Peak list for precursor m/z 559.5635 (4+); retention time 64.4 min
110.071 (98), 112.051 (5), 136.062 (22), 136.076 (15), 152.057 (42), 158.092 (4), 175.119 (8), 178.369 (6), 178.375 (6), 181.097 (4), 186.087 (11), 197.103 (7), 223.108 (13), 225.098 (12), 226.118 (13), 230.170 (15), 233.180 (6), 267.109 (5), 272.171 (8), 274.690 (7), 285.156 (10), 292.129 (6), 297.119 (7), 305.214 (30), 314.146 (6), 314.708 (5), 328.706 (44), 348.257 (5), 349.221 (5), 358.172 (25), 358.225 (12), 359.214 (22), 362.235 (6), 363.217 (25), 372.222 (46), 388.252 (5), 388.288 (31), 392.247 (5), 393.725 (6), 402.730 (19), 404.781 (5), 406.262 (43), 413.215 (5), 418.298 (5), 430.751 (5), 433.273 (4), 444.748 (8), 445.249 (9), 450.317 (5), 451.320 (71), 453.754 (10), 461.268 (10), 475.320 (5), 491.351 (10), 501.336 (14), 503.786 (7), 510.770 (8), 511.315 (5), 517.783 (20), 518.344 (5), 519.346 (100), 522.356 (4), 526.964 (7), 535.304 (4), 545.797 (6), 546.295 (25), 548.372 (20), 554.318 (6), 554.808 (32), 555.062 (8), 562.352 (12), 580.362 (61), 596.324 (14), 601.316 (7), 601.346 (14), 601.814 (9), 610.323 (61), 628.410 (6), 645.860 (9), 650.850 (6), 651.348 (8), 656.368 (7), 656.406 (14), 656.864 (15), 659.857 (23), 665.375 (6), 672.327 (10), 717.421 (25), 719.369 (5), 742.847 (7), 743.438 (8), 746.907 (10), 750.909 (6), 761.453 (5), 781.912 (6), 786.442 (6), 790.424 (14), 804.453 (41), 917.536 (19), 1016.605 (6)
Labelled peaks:
451.32: y(1)
580.36: y(2)
717.42: y(3)
359.21: y(3) 2+
804.45: y(4)
402.73: y(4) 2+
917.54: y(5)
1016.61: y(6)
601.35: y(8) 2+
665.38: y(9) 2+
746.91: y(10) 2+
790.42: y(11) 2+
406.26: b(1)
519.35: b(2)
656.41: b(3)
328.71: b(3) 2+
743.44: b(4)
372.22: b(4) 2+
453.75: b(5) 2+
517.78: b(6) 2+
546.30: b(7) 2+
610.32: b(8) 2+
659.86: b(9) 2+
562.35: y(2)-H2O
786.44: y(4)-H2O
393.73: y(4)-H2O 2+
656.37: y(9)-H2O 2+
656.86: y(9)-NH3 2+
781.91: y(11)-NH3 2+
501.34: b(2)-H2O
363.22: b(4)-H2O 2+
444.75: b(5)-H2O 2+
601.32: b(8)-H2O 2+
601.81: b(8)-NH3 2+
650.85: b(9)-H2O 2+
651.35: b(9)-NH3 2+
750.91: b(11)-H2O 2+
491.35: a(2)
628.41: a(3)
555.06: precursor-H2O 4+
158.09: internal-QG-CO
186.09: internal-QG
197.10: internal-HS-CO
225.10: internal-HS
267.11: internal-HE
285.16: internal-GQV
292.13: internal-YQ
314.15: internal-QGQ
413.22: internal-QGQV
110.07: immonium H
136.08: immonium Y
305.21: tag ion
445.25: b(5)-H2O 2+ isotope
Candidates, best first:
#1 (+304.21)-TIHSYQGQVISHEK(+304.21) (secure)
Elemental formula: C87[13C]14H161N23[15N]4O29; Calculated monoisotopic mass: 2234.2305 Da; Precursor mass error: -2.5 ppm; Explained intensity: 71%; Bonds covered: 13 of 13; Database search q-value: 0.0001; Source protein: Melanoma inhibitory activity protein 2 (Mia2, Q91ZV0); Residues: 1040-1053; Protein's organism: Mus musculus; Precursor neutral mass: 2234.225 Da; Order not shown by the fragments: none

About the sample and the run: The biological material was derived from Mus musculus. The sample: material: pancreas tissue; extract: phosphopeptide enrichment (Fe-NTA). For digestion, trypsin was used. Spectra were recorded on Orbitrap Fusion Lumos using HCD fragmentation.